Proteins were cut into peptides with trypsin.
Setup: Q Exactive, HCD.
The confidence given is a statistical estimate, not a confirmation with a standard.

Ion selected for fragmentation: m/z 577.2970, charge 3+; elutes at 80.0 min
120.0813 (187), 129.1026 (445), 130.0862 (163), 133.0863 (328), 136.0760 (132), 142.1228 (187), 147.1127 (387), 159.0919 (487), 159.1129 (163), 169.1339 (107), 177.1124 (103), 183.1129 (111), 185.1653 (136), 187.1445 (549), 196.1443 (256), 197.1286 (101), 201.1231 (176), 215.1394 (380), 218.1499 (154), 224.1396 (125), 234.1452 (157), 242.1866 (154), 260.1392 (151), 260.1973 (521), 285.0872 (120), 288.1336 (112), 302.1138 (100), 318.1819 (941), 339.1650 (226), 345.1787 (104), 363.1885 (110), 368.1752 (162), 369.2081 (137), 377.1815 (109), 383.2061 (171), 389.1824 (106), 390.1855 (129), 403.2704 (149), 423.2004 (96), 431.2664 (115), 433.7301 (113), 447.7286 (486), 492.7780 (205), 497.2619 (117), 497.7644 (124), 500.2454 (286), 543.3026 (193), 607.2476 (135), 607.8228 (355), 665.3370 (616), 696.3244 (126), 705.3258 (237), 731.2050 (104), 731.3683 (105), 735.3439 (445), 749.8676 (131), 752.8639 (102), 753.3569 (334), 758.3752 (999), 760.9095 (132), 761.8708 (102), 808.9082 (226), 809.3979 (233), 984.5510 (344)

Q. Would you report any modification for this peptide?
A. No, none to report.

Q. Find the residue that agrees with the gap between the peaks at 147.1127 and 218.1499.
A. The peaks are 71.0372 apart, matching alanine (A) with residue mass 71.0371.

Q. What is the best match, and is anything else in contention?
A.
  LTWDETPADRVEVAK: 99%

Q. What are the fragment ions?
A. y1 = 147.11, y2 = 218.15, y3++ = 159.11, y9 = 984.55, y9++ = 492.78, y10++ = 543.30, y11++ = 607.82, y12++ = 665.34, y13++ = 758.38, y14++ = 808.91, b2 = 215.14, y1-H2O = 129.10, y1-NH3 = 130.09, y2-NH3 = 201.12, y13-NH3++ = 749.87, b2-H2O = 197.13, b3-H2O = 383.21, a2 = 187.14, internal-DRVE = 500.25, imm W = 159.09

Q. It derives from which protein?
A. Pre-rRNA-processing protein ESF1 (ESF1, Q06344), residues 334 to 348.

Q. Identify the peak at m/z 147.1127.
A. The peak at m/z 147.1127 is the ion y1, which here means the last residue (K), charge 1+.

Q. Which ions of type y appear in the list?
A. y1, y2, y3, y9, y10, y11, y12, y13 and y14.

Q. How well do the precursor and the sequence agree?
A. The calculated value is m/z 577.2967, and the resulting error is +0.5 ppm.